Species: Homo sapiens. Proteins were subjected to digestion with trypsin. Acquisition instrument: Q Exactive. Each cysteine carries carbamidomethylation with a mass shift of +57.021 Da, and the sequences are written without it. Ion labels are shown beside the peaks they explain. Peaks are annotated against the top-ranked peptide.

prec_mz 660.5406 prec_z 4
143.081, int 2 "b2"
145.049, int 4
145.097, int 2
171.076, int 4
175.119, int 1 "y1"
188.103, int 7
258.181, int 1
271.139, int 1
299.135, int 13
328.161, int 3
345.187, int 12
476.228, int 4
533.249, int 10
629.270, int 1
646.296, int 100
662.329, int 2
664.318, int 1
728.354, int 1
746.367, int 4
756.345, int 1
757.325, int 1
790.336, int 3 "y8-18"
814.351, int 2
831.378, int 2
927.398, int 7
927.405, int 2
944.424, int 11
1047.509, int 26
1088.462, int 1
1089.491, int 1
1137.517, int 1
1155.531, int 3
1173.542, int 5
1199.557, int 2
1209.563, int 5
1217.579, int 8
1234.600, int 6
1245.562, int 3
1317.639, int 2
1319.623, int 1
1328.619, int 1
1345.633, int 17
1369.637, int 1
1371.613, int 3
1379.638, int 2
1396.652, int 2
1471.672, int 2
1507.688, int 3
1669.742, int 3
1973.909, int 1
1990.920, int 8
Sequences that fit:
  AAAAVQGGRSGGSGGCSGAGGASNCGTGSGR (60%)
Observed mass: 2638.133 Da